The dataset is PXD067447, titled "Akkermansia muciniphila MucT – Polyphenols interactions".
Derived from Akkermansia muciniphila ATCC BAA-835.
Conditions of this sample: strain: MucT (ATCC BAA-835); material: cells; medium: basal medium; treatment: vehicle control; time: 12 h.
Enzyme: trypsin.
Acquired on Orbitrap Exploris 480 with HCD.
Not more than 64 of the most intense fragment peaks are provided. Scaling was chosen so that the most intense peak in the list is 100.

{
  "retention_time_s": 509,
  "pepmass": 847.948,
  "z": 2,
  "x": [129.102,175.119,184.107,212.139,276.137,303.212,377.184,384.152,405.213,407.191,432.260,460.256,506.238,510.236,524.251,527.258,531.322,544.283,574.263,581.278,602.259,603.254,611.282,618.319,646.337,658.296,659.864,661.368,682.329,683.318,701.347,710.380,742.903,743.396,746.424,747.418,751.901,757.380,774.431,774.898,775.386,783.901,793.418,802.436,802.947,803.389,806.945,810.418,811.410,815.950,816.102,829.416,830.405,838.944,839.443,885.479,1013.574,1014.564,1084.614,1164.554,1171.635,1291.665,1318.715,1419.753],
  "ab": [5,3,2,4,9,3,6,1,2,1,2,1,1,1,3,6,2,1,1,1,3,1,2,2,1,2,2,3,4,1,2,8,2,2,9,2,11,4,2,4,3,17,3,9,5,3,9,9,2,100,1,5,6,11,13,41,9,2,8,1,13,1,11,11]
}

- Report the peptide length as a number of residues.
  It contains 14 residues.

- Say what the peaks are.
  303.212 = y2 +RK, 432.260 = y3 +E, 531.322 = y4 +V, 885.479 = y7 +PQE, 1013.574 = y8 +K, 1084.614 = y9 +A, 1171.635 = y10 +S, 1318.715 = y11 +F, 659.864 = y11++, 1419.753 = y12 +T, 710.380 = y12++, 774.431 = y13++ +K, 276.137 = b2 +M(+15.99)K, 377.184 = b3 +T, 524.251 = b4 +F, 611.282 = b5 +S, 682.329 = b6 +A, 810.418 = b7 +K, 1164.554 = b10 +PQE, 774.898 = b13++ +VER, 129.102 = y1-H2O, 212.139 = b2-CH4SO, 460.256 = b4-CH4SO, 506.238 = b4-H2O, 746.424 = b7-CH4SO, 815.950 = prec-CH4SO++, 838.944 = prec-H2O++, 839.443 = prec-NH3++, 407.191 = TFSA internal

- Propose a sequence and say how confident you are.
  - M(+15.99)KTFSAKPQEVERK (99%)

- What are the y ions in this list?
  y2, y3, y4, y7, y8, y9, y10, y11, y12 and y13.

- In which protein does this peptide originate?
  Large ribosomal subunit protein uL13 (rplM, B2URH4), residues 1 to 14.